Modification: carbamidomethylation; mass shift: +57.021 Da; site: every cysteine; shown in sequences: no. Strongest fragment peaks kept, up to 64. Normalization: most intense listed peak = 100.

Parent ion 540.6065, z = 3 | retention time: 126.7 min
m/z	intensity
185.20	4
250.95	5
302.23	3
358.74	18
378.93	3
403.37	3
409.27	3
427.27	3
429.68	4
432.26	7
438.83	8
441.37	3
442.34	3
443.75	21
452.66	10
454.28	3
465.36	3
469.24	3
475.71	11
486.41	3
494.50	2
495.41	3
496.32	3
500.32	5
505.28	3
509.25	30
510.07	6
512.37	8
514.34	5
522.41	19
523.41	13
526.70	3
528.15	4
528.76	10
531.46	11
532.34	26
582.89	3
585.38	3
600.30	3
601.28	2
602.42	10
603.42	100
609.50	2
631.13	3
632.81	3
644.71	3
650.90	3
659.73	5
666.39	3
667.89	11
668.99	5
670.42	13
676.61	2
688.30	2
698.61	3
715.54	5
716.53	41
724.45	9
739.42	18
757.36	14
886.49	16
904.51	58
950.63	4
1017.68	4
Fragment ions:
ion	m/z
b2	185.20
y6++	358.74
y3	403.37
b8-H2O++	443.75
b8++	452.66
y8++	475.71
b9++	509.25
y4-H2O	514.34
y9-H2O++	531.46
y4	532.34
y5-H2O	585.38
y5	603.42
b11++	609.50
b6	670.42
y6	716.53
b13-H2O++	724.45
b7-H2O	739.42
b7	757.36
b8-H2O	886.49
b8	904.51
y8	950.63
b9	1017.68
Peptide call: SPEQVESFLAETFK[Label:13C(6)15N(2)]
Assignment confidence: high, 99%
Could also be: none close
Modifications: a heavy SILAC label on K14 | Molecular formula: C67[13C]6H110N14[15N]2O25 | Monoisotopic mass: 1618.7970 Da | Precursor mass error: +0.4 ppm | Intensity explained: 68% | Cleavages seen: 7 of 13 | Protein match: Uncharacterized protein (NWMN_0774, A0A0H3K7P7) | Protein's organism: Staphylococcus aureus

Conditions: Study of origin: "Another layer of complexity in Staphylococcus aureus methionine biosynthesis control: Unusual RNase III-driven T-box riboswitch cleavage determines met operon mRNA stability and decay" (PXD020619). Organism: Staphylococcus aureus subsp. aureus str. Newman. Cleavage enzyme: trypsin. Note that fragmentation was by CID. Fragment masses are of low resolution, good to about 0.5 m/z.